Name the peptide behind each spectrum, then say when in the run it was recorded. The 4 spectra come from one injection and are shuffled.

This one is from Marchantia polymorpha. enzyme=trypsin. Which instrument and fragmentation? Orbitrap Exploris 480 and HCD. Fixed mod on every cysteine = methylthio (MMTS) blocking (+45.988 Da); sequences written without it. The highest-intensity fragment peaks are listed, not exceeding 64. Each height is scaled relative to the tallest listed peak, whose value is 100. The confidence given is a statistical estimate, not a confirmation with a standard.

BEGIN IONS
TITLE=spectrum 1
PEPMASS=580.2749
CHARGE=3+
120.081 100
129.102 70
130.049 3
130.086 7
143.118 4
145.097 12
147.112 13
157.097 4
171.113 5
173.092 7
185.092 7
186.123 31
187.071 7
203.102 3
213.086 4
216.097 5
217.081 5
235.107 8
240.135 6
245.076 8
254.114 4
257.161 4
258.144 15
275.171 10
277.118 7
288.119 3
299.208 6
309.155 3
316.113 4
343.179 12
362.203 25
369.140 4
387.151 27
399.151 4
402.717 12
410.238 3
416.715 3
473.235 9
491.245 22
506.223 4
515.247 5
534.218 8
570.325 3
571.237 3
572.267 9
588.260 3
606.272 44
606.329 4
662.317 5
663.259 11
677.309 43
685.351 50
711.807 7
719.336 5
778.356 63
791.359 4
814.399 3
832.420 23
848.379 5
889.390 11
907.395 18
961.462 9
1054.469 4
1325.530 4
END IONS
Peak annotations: 120.081 [immonium F], 129.102 [y1-H2O], 130.086 [y1-NH3], 143.118 [a2], 147.112 [y1], 157.097 [internal PS-CO], 171.113 [b2], 173.092 [y3-NH3++], 185.092 [internal PS], 186.123 [internal GK], 187.071 [internal AD], 216.097 [internal SQ], 217.081 [internal ES], 245.076 [internal DE], 257.161 [y2-H2O], 258.144 [y2-NH3], 275.171 [y2], 277.118 [internal FE], 288.119 [internal TAD], 299.208 [b3], 316.113 [internal ADE], 343.179 [b7++], 362.203 [y3], 387.151 [internal PSSD], 416.715 [b8++], 473.235 [y4-H2O], 491.245 [y4], 534.218 [internal PSSDF], 570.325 [b6], 588.260 [y5-H2O], 606.272 [y5], 663.259 [internal PSSDFE], 677.309 [y6], 685.351 [b7], 711.807 [y13-H2O++], 778.356 [y7], 832.420 [b8], 889.390 [y8-H2O], 907.395 [y8], 961.462 [b9], 1054.469 [y9]
Best match: LGKPSSDFETADESQK
Assignment confidence: very strong
Other candidates: none found
RT: 39.7 min

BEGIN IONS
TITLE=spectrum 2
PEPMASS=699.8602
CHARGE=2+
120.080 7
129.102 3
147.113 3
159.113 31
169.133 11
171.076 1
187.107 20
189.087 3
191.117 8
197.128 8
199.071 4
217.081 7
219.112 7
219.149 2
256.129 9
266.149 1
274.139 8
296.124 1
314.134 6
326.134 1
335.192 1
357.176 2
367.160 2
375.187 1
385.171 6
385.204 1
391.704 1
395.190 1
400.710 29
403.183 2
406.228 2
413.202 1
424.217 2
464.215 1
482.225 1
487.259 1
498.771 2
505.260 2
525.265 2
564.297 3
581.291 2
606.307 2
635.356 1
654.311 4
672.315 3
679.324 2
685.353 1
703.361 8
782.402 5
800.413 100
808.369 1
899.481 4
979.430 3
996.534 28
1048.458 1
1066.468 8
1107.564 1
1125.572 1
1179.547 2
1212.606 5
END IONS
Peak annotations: 129.102 [y1-H2O], 147.113 [y1], 159.113 [a2], 169.133 [internal PV-CO], 187.107 [b2], 189.087 [internal SE-CO], 197.128 [internal PV], 199.071 [internal SE-H2O], 217.081 [internal SE], 256.129 [b3-H2O], 274.139 [b3], 296.124 [internal SEP-H2O], 314.134 [internal SEP], 375.187 [a4], 385.171 [b4-H2O], 391.704 [y8-H2O++], 400.710 [y8++], 403.183 [b4], 413.202 [internal VSEP], 424.217 [internal PPTGA], 482.225 [b5-H2O], 498.771 [y10++], 505.260 [y5], 525.265 [internal PPTGAT], 581.291 [b6-H2O], 606.307 [y6], 685.353 [y7-H2O], 703.361 [y7], 782.402 [y8-H2O], 800.413 [y8], 899.481 [y9], 996.534 [y10], 1107.564 [y11-H2O], 1125.572 [y11], 1212.606 [y12]
Best match: SVSEPVPPTGATEK
Assignment confidence: very strong
Other candidates: none found
RT: 41.9 min

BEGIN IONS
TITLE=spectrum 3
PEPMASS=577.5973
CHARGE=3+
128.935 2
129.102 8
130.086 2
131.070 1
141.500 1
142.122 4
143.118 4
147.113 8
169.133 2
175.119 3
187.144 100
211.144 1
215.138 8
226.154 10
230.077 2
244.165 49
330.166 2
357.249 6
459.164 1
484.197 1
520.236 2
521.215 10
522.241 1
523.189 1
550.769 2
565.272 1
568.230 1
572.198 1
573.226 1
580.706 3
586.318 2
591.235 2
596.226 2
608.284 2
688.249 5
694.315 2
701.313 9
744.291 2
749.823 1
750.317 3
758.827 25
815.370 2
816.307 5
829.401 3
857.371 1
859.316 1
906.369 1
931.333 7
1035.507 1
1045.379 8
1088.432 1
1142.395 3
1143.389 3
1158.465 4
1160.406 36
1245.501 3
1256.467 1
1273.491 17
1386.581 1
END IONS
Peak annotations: 129.102 [y1-H2O], 130.086 [y1-NH3], 147.113 [y1], 187.144 [a2], 211.144 [internal LP], 215.138 [b2], 226.154 [y2-H2O], 230.077 [internal DN], 244.165 [y2], 330.166 [b3], 357.249 [y3], 550.769 [y10++], 586.318 [y5], 608.284 [y11++], 701.313 [y13++], 749.823 [y14-H2O++], 750.317 [y14-NH3++], 758.827 [y14++], 815.370 [y15++], 829.401 [y8]
Best match: TIDGEDRN[Deamidated]GADNDLPK
Assignment confidence: very strong
Other candidates: none found
RT: 42.1 min

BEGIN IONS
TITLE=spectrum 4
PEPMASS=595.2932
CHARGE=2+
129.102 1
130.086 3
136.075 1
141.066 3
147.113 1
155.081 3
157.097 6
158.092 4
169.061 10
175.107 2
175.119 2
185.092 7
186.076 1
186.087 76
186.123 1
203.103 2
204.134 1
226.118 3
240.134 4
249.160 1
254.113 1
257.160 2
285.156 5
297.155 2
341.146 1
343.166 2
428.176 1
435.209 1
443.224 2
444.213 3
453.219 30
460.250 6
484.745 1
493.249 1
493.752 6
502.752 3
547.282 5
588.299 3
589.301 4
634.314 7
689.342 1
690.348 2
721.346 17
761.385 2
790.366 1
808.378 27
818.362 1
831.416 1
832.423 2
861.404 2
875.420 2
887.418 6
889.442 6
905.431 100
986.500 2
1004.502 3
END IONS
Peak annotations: 157.097 [internal PS-CO], 158.092 [a2], 169.061 [b2-NH3], 175.119 [y1], 185.092 [internal PS], 186.087 [b2], 257.160 [a3], 285.156 [b3], 443.224 [y4-NH3], 444.213 [y9-H2O++], 453.219 [y9++], 460.250 [y4], 493.752 [y10-H2O++], 502.752 [y10++], 547.282 [y5], 634.314 [y6], 721.346 [y7], 790.366 [y8-H2O], 808.378 [y8], 887.418 [y9-H2O], 905.431 [y9], 1004.502 [y10]
Best match: ANVPSSSSPTSR
Assignment confidence: very strong
Other candidates: none found
RT: 23.6 min